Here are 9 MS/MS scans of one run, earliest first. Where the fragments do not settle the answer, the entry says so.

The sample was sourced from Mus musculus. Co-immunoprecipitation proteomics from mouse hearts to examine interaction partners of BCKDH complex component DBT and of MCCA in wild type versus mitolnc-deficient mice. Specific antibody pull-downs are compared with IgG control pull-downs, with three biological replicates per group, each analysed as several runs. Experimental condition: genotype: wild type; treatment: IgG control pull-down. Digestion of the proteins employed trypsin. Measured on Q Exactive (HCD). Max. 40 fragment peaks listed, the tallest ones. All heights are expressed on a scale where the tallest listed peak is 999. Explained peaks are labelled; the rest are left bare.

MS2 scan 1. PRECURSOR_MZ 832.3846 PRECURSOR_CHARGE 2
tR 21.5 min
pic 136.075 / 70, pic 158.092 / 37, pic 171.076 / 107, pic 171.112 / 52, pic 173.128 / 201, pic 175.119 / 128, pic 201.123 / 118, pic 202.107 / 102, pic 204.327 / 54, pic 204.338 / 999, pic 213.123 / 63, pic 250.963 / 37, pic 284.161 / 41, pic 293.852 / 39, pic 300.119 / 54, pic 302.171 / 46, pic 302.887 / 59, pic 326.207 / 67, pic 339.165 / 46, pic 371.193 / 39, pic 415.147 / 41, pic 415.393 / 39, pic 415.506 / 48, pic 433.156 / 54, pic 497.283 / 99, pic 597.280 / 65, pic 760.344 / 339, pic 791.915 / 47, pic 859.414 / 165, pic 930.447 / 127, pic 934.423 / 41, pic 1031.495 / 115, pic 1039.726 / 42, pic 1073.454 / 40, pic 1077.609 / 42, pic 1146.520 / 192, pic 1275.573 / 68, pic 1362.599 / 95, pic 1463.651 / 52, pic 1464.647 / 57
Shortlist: unidentified

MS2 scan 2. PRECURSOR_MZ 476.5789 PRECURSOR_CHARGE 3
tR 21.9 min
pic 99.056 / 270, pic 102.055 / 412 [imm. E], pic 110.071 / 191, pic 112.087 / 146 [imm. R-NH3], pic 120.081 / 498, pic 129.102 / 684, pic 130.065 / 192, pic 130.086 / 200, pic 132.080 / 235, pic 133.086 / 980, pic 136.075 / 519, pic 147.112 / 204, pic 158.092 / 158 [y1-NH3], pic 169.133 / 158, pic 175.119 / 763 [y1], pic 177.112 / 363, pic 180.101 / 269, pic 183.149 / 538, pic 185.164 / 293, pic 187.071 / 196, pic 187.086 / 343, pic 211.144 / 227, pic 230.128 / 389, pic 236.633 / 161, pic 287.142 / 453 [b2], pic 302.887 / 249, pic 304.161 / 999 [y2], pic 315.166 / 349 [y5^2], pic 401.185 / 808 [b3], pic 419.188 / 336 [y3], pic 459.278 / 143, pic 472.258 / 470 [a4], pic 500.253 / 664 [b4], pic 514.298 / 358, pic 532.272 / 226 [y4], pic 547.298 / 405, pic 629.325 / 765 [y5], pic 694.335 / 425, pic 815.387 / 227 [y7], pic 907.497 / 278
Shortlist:
1. [Acetyl]-IMNVIGEPIDER: 0.90
Molecular formula: C61H102N16O21S
Precursor mass error: +1.6 ppm
Backbone bonds with an ion: 9 of 11

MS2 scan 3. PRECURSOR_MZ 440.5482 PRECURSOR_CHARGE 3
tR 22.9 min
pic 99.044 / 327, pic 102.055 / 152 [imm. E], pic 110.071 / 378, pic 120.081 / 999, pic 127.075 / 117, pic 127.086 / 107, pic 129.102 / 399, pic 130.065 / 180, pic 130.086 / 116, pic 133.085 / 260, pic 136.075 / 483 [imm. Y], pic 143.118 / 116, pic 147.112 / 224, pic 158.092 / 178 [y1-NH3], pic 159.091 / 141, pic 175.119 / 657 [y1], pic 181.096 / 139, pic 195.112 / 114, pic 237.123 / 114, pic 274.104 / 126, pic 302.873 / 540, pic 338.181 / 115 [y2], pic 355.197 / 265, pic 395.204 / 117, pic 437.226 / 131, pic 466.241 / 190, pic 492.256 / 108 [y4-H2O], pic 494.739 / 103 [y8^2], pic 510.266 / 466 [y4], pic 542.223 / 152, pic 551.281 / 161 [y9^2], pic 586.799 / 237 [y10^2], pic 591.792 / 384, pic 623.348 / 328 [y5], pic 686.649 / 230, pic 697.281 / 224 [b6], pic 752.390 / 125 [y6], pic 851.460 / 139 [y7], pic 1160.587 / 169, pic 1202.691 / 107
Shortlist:
1. M[Oxidation]ALDVEIATYR + a sodium ion in place of a proton (+21.982 Da) (site open): 0.90

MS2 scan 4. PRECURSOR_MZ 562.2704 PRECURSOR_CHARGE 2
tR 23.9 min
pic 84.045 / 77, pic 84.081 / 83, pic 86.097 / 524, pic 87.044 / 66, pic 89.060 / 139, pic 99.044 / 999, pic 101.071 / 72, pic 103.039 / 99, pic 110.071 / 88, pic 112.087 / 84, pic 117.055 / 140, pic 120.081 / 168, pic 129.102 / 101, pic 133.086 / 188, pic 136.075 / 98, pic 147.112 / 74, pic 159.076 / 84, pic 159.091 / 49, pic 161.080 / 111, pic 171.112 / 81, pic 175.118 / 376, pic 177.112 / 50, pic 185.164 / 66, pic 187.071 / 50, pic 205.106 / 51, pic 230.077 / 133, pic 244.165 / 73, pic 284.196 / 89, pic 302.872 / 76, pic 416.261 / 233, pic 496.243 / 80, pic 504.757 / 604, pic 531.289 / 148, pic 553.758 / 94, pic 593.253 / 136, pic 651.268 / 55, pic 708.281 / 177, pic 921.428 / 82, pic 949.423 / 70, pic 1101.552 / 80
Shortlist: unknown

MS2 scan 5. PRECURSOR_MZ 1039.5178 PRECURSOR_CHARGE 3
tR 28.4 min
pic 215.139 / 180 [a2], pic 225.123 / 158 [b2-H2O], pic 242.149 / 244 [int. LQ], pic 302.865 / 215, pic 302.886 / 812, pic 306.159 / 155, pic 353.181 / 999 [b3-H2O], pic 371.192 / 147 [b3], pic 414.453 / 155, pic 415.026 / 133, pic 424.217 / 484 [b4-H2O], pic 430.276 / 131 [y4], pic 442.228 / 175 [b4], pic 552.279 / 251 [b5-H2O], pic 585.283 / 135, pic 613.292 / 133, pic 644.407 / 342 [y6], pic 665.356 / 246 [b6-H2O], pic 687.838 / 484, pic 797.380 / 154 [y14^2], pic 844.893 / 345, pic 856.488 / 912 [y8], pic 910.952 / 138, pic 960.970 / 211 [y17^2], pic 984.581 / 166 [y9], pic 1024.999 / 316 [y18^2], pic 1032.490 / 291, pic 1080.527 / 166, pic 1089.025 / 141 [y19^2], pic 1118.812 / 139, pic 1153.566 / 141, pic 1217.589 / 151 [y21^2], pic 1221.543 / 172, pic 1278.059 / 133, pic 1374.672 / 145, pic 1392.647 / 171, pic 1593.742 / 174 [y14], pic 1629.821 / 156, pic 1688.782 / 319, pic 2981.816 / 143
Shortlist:
1. ELQAQLQEQQVQ[Deamidated]VEMDM[Oxidation]SKPDLTAALR: 0.45
2. ELQAQLQEQQVQ[Deamidated]VEM[Oxidation]DMSKPDLTAALR: 0.25
3. ELQAQLQEQQ[Deamidated]VQVEM[Oxidation]DMSKPDLTAALR: 0.10
4. anything else: 0.20
The fragments leave the site open.

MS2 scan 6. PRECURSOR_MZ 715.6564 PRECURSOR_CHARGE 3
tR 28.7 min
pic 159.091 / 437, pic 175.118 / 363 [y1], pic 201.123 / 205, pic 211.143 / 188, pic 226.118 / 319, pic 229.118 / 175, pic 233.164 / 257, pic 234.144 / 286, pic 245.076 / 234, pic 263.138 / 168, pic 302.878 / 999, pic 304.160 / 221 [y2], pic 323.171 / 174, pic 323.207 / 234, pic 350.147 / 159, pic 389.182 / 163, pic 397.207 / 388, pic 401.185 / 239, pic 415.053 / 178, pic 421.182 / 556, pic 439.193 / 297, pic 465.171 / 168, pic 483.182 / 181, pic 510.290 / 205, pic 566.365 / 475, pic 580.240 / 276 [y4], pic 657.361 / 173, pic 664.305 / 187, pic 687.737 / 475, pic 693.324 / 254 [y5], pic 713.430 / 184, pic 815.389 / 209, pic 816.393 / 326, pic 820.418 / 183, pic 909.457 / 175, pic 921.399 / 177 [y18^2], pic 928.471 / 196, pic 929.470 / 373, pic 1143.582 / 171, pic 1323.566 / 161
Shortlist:
1. MGLAMGGAGGASFDRAIEM[Oxidation]ER as its M+2 isotope: 0.35
2. anything else: 0.65

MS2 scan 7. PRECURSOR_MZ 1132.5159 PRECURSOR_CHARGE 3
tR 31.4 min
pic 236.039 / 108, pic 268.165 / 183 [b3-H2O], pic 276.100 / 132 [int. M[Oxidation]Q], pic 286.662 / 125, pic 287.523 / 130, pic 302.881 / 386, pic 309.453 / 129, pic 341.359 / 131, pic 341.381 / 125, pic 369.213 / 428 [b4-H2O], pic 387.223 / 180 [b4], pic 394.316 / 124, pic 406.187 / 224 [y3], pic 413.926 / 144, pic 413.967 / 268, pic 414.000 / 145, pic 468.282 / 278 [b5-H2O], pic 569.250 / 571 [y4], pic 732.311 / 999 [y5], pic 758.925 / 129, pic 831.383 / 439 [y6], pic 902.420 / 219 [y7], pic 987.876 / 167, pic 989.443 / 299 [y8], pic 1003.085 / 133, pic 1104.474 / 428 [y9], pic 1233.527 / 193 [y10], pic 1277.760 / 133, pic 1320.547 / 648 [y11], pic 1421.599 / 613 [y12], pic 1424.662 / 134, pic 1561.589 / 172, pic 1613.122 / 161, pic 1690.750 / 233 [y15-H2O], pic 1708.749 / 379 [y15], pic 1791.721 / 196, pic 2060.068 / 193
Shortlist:
1. ATLTVDTSSSTAYM[Oxidation]QLSSLTSEDSAVYYC[Carbamidomethyl]AR as its M+1 isotope: 0.90
Molecular formula: C142H224N36O56S2
Backbone bonds with an ion: 12 of 30

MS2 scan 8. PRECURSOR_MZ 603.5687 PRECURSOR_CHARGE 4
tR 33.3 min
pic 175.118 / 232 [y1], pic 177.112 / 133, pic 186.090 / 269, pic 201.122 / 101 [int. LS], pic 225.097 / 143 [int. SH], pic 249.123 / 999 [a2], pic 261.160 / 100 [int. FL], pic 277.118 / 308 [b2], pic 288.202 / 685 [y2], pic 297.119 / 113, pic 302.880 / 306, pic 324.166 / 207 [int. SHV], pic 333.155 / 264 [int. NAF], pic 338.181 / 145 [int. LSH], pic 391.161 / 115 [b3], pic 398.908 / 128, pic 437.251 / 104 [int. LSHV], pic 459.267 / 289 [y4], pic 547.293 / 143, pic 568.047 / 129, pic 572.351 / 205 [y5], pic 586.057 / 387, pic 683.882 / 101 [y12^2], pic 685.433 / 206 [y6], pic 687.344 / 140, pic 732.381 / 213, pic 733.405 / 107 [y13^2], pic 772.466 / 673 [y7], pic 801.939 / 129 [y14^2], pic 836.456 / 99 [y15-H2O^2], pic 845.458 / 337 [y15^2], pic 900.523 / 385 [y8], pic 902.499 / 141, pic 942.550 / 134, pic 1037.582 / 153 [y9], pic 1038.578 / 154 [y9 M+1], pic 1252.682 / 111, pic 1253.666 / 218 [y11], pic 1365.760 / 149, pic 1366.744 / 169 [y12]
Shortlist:
1. FENAFLSHVISQ[Deamidated]HQSLLGNIR: 0.90
Molecular formula: C108H167N31O32
Precursor mass error: +2.6 ppm
Backbone bonds with an ion: 15 of 20

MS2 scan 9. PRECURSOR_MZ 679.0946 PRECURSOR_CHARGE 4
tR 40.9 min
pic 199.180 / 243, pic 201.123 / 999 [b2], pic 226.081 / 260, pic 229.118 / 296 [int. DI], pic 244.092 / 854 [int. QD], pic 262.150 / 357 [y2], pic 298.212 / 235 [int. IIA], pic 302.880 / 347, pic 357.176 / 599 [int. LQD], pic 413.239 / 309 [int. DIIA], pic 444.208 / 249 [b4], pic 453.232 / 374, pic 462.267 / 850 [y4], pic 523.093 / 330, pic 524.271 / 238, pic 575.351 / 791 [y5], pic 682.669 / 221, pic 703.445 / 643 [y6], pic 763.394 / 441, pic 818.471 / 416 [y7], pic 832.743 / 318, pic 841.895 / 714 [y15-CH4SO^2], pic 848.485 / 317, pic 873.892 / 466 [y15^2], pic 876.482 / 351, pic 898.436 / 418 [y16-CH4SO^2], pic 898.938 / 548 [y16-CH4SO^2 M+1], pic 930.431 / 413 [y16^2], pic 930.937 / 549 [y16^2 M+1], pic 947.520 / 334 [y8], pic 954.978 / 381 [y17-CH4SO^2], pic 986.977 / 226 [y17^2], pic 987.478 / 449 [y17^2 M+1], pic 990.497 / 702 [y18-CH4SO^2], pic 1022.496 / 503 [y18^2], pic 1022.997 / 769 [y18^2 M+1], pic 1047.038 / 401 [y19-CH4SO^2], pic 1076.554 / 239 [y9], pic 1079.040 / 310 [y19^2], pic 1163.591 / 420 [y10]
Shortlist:
1. SLQDIIAILGM[Oxidation]DELSEEDKLTVSR and a sodium ion in place of a proton (+21.982 Da), position not fixed by the fragments: 0.90